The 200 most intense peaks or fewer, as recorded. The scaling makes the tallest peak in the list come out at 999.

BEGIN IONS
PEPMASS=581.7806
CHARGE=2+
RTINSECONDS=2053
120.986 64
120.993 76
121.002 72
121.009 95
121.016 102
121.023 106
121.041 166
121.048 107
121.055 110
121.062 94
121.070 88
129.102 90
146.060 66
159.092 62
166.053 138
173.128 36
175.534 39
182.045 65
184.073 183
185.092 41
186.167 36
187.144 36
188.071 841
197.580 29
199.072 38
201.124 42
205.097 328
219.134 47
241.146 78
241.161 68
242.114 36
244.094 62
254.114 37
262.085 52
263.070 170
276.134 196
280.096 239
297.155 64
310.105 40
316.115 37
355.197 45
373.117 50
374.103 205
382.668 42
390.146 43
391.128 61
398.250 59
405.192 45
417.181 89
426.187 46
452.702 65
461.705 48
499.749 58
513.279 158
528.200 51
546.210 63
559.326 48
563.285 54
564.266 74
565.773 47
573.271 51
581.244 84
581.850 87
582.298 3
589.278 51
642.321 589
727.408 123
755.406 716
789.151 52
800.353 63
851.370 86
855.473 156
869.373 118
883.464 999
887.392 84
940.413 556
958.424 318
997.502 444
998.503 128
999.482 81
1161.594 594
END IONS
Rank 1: RLQDEIQNM[Oxidation] 0.99
Modified residues: oxidation on M9 | Error: +1.6 ppm | Explained intensity: 37% | Bond coverage: 6 of 8 | Protein's organism: Homo sapiens | Observed mass: 1161.547 Da | Order not fixed by the main ion series: R1-Q3
Identified fragments: 166.053 -> y1; 262.085 -> y2-H2O; 263.070 -> y2-NH3; 280.096 -> y2; 390.146 -> y3-H2O; 391.128 -> y3-NH3; 398.250 -> b3; 513.279 -> b4; 573.271 -> prec-NH3^2; 642.321 -> b5; 727.408 -> a6; 755.406 -> b6; 855.473 -> a7; 883.464 -> b7; 997.502 -> b8; 998.503 -> b8+i

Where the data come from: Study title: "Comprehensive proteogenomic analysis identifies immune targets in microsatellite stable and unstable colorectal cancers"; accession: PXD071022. Species: Homo sapiens. A protease was not used on the sample before the peptides were measured. Mass spectrometer used: Orbitrap Ascend.